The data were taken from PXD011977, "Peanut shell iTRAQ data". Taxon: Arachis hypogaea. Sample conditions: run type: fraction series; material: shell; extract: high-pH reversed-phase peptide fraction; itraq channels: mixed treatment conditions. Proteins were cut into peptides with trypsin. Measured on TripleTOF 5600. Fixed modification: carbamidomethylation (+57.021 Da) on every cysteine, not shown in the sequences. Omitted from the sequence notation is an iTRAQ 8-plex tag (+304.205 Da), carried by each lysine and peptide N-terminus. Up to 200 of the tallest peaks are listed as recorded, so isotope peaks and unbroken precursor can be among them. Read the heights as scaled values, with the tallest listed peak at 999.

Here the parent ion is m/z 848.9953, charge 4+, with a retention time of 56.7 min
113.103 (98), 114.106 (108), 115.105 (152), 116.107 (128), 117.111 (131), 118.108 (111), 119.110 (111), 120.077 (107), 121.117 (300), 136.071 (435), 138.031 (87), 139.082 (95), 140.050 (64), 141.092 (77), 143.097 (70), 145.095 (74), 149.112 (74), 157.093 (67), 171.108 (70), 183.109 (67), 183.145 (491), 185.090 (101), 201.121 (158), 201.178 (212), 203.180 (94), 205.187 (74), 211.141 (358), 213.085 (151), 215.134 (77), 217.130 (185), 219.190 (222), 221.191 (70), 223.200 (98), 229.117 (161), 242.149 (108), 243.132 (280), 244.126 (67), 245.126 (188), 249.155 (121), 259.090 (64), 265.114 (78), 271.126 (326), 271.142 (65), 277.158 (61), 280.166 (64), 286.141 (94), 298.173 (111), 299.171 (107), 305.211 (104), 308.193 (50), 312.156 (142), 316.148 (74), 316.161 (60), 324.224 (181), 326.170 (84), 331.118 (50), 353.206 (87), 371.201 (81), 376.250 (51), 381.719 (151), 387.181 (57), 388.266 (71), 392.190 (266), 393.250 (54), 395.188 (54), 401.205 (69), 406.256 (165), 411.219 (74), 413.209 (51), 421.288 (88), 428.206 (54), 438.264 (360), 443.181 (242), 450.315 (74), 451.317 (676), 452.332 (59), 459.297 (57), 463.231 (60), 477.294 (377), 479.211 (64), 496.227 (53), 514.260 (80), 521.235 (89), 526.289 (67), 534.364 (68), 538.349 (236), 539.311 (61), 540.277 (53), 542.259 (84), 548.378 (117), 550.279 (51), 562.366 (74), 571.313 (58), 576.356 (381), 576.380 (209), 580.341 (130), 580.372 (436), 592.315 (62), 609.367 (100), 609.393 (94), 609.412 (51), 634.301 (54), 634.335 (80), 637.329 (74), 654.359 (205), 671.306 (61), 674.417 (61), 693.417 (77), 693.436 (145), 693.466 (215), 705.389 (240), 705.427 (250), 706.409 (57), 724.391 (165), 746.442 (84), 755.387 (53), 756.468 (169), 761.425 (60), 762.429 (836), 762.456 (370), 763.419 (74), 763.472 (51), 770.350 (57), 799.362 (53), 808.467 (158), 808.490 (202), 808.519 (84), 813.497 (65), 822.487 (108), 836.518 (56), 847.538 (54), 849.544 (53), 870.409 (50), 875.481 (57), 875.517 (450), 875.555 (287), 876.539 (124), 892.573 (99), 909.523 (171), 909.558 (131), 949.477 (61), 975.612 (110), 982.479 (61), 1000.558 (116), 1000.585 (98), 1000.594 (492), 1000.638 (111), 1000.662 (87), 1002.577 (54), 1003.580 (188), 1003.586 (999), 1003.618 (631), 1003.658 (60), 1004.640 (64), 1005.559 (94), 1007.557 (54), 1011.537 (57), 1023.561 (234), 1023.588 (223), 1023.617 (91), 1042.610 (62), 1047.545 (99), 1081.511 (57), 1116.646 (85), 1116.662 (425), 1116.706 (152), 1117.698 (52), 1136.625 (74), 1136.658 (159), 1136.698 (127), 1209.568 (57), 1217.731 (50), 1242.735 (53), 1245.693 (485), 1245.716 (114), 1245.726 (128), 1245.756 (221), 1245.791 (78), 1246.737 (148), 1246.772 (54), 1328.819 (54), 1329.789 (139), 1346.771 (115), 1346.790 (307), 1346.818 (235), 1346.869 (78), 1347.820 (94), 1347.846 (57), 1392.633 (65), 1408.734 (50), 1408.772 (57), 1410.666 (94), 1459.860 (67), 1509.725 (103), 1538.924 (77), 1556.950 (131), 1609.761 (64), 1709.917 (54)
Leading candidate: TAVEGLQIEYIDISPLPLLNTDLEK
Confidence in the match: 99%
Mods: only the fixed ones | Elemental formula: C140[13C]14H254N34[15N]2O48 | Calculated mass: 3391.8952 Da | Error: +16.8 ppm | Matched intensity: 29% | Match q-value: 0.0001
Peak assignments:
* 113.103 = reporter ion
* 114.106 = reporter ion
* 115.105 = reporter ion
* 116.107 = reporter ion
* 117.111 = reporter ion
* 118.108 = reporter ion
* 119.110 = reporter ion
* 121.117 = reporter ion
* 286.141 = int. VEG
* 299.171 = int. GLQ
* 305.211 = whole tag
* 316.148 = int. DIS
* 406.256 = b1
* 451.317 = y1
* 477.294 = b2
* 534.364 = int. PLPLL
* 548.378 = a3
* 576.356 = b3
* 580.372 = y2
* 693.436 = y3
* 762.429 = b5
* 808.467 = y4
* 822.487 = y12(2+)
* 875.517 = b6
* 909.523 = y5
* 1003.580 = b7
* 1005.559 = y6-18
* 1023.561 = y6
* 1116.662 = b8
* 1136.658 = y7
* 1245.693 = b9
* 1346.790 = y9
* 1408.772 = b10
* 1459.860 = y10
* 1538.924 = y11-18
* 1556.950 = y11